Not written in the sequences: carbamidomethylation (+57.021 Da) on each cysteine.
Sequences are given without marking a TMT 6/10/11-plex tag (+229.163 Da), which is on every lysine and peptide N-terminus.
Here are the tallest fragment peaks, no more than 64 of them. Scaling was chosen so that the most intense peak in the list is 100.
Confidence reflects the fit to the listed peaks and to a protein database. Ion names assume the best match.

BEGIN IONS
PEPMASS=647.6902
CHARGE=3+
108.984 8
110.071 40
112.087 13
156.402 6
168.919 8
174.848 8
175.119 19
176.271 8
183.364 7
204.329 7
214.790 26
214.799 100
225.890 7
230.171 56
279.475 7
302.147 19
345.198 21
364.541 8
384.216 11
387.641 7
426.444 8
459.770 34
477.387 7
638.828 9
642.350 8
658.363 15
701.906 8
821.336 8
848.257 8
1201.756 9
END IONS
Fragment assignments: 175.12 -> y1, 459.77 -> y6^2+, 642.35 -> y9^2+, 345.20 -> b1, 658.36 -> b4, 110.07 -> imm. H, 112.09 -> imm. R-NH3, 230.17 -> cleaved tag
Sequence: DLEAHIDSANKNR (very likely, 90%)
Chemical formula: C76[13C]8H139N23[15N]2O27 | Share of listed intensity explained: 41% | Cleavages seen: 4 of 12 | Species: Homo sapiens | Observed mass: 1940.049 Da | Order not fixed by the main ion series: L2-A4, H5-D7, S8-N12

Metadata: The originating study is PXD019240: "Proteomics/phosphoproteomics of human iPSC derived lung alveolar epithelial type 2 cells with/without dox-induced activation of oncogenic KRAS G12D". Biological source: Homo sapiens. Sample conditions: strain: iPSC line with NKX2-1 GFP and SFTPC tdTomato reporters; material: iPSC-derived alveolar epithelial type 2 cells; genotype: doxycycline-inducible KRAS G12D in AAVS1; extract: whole proteome; tmt mix: doxycycline vs vehicle. Cleavage enzyme: trypsin. Acquired on Q Exactive HF-X. Fragments with a clear isotope pattern were recalculated as singly charged ions.